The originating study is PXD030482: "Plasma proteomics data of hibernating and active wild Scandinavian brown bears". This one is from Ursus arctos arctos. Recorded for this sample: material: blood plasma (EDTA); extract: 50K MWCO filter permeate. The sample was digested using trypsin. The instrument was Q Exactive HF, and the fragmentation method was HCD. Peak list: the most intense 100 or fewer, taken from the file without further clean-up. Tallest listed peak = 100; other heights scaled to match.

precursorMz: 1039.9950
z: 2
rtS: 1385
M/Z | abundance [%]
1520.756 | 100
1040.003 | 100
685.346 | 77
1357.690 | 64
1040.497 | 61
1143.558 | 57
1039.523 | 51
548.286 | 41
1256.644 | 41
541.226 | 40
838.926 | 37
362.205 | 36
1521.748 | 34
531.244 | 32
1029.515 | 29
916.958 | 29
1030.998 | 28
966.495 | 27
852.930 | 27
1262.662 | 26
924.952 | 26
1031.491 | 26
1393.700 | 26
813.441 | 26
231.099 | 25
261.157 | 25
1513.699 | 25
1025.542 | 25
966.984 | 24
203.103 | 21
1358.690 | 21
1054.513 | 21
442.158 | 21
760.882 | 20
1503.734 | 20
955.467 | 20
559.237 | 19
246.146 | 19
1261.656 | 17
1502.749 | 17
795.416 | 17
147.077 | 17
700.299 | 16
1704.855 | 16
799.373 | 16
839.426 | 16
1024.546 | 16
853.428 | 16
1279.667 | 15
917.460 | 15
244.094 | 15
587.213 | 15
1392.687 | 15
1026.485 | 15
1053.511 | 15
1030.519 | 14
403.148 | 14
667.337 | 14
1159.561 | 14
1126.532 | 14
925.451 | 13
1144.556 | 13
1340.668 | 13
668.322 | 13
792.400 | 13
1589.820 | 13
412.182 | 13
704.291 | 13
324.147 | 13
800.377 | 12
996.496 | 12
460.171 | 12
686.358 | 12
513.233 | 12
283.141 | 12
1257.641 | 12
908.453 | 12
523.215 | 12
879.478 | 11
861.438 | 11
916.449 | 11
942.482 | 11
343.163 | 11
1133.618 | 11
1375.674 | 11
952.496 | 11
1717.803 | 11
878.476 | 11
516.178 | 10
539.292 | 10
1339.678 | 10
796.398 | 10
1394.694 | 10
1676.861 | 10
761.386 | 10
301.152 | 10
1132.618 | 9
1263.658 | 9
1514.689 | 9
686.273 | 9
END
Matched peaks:
203.103 a2
231.099 b2
261.157 y2
324.147 int(HW)
362.205 y3
403.148 b4
442.158 b5-H2O
460.171 b5
531.244 a6
541.226 b6-H2O
548.286 y4
559.237 b6
667.337 y5-H2O
668.322 y5-NH3
685.346 y5
704.291 b7-H2O
760.882 y12^2
761.386 y12^2 M+1
813.441 y6
838.926 y14^2
839.426 y14^2 M+1
924.952 y16^2
925.451 y16^2 M+1
942.482 y7
1029.515 y8
1030.519 y8 M+1
1030.998 p-H2O^2
1031.491 p-H2O^2 M+1
1040.003 p^2
1040.497 p^2 M+1
1126.532 y9-NH3
1143.558 y9
1144.556 y9 M+1
1256.644 y10
1257.641 y10 M+1
1339.678 y11-H2O
1340.668 y11-NH3
1357.690 y11
1358.690 y11 M+1
1502.749 y12-H2O
1503.734 y12-NH3
1513.699 b14-H2O
1520.756 y12
1521.748 y12 M+1
1676.861 y14
1717.803 b15
Peptide matches:
#1 TEGDGVYTLNSEKHWTNK (confidence 99%)
Chemical formula: C90H135N25O32
Precursor error: +2.4 ppm
Intensity explained: 61%
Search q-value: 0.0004
Measured neutral mass: 2077.975 Da
Residues whose order the peaks leave open: T1-E2, G3-D4, N17-K18